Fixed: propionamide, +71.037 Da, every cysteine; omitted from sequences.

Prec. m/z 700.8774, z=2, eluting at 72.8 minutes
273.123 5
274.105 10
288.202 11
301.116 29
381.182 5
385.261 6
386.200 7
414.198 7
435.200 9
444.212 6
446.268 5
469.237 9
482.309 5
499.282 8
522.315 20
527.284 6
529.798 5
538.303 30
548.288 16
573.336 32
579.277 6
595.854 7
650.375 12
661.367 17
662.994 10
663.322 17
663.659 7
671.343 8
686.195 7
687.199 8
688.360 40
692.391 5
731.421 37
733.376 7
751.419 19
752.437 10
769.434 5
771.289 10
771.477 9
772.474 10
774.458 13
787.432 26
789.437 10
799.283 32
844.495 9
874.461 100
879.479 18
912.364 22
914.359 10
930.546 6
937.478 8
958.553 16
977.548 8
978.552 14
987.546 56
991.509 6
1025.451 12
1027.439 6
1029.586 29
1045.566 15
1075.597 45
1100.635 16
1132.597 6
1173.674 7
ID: GDQILSVN[+0.9840]GIDLR (confident)
Mods: deamidation on N8
Molecular formula: C59H101N17O22
Theoretical neutral mass: 1399.7307 Da
Precursor error: +6.8 ppm
Share of listed intensity explained: 36%
Cleavages seen: 7 of 12
From protein: Disks large homolog 2 (DLG2, Q15700)
Position in protein: 464-476
Observed mass: 1399.740 Da
Residues the ladder does not order: G1-Q3, G9-D11, L12-R13
Interpreted peaks:
a3	273.123
y2	288.202
b3	301.116
y3-NH3	386.200
b4	414.198
y4-NH3	499.282
b5	527.284
y5	573.336
y6-NH3	671.343
y6	688.360
y7	787.432
y8	874.461
y9	987.546
y10	1100.635

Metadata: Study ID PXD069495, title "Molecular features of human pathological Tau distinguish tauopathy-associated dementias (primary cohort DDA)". This one is from Homo sapiens. Experimental condition: material: cerebral cortex; clinical group: chronic traumatic encephalopathy; extract: sarkosyl-insoluble fraction. Digested with trypsin. Run on timsTOF Pro.